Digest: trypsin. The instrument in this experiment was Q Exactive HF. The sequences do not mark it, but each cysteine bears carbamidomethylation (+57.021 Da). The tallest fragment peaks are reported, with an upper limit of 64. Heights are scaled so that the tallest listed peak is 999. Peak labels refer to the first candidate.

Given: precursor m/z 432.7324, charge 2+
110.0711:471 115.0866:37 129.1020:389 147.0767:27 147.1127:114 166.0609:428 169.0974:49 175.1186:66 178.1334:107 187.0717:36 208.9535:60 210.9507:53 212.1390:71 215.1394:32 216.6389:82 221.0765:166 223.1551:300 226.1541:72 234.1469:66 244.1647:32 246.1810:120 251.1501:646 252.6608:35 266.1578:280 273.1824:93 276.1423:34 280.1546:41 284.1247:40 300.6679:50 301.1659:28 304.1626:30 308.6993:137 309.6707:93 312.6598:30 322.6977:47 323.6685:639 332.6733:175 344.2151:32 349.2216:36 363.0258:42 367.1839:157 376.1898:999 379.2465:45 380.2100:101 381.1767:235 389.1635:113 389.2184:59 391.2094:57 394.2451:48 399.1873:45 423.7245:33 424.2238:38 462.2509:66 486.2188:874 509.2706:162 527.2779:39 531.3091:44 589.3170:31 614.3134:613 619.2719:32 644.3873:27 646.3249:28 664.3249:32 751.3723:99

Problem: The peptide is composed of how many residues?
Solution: 8 amino acid residues.

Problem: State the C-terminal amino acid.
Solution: S, serine.

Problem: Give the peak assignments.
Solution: y2 = 221.0765; y4 = 389.1635; y5 = 486.2188; y6 = 614.3134; y7 = 751.3723; y7++ = 376.1898; b2 = 251.1501; b3 = 379.2465; b6 = 644.3873; b6++ = 322.6977; b7++ = 380.2100; y7-H2O++ = 367.1839; a2 = 223.1551; parent-H2O++ = 423.7245; internal PA = 169.0974; internal AD = 187.0717; internal KP = 226.1541; internal PAD = 284.1247; internal PPAD = 381.1767; internal KPPA = 394.2451; immonium H = 110.0711

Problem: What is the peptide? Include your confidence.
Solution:
#1 LHKPPADS (firm)

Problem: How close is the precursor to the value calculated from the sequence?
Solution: Expected m/z 432.7323; deviation +0.2 ppm.

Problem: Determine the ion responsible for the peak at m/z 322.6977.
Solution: Peak m/z 322.6977 -> b6++: the first 6 residues (LHKPPA), charge 2+.

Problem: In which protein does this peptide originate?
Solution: Monocarboxylate transporter 4 (SLC16A3, O15427), residues 429 to 436.